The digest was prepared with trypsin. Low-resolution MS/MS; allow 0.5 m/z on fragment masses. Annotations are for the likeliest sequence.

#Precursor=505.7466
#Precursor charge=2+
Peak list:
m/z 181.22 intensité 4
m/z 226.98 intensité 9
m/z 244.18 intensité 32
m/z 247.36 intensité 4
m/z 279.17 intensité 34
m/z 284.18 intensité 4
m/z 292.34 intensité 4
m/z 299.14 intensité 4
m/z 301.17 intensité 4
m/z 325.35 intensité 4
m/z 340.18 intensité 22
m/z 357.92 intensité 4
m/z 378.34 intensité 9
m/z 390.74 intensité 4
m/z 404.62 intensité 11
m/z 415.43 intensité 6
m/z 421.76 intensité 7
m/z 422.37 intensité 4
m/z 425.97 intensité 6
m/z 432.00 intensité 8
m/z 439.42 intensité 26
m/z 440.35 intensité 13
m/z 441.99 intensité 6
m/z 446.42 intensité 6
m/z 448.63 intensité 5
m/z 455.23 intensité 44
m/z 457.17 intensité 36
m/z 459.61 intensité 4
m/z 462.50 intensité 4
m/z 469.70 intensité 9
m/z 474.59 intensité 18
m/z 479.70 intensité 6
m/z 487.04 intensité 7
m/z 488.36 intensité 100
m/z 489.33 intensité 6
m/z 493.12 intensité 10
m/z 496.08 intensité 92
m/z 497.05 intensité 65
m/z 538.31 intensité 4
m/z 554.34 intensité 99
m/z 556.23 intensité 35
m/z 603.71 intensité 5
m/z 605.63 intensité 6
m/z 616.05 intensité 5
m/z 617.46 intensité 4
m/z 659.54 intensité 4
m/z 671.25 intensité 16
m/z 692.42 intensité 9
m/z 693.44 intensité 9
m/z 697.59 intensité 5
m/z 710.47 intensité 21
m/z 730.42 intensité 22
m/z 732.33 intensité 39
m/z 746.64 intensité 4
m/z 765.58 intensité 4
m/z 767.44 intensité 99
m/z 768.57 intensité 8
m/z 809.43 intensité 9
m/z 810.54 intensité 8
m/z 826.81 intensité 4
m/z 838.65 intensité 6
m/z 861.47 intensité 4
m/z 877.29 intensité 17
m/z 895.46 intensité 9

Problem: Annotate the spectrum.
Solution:
- 226.98: b2-NH3
- 244.18: b2
- 284.18: b3-NH3
- 301.17: b3
- 340.18: y3
- 439.42: y9-H2O 2+
- 455.23: y4
- 457.17: b5
- 538.31: b6-H2O
- 554.34: y5
- 556.23: b6
- 671.25: b7
- 692.42: y7-H2O
- 710.47: y7
- 767.44: y8
- 768.57: y8 M+1
- 861.47: b9-H2O
- 895.46: y9

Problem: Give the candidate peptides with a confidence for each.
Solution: DQGGVVDAHL, probability 0.99

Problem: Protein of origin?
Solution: GMC oxidoreductase (M408DRAFT_23834, A0A0C3B8J7), residues 570 to 579.

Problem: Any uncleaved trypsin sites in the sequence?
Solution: There are none.

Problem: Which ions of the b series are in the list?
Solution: b2, b3, b5, b6 and b7.

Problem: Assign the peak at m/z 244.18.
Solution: m/z 244.18 is identified as b2, representing the first 2 residues (DQ), charge 1+.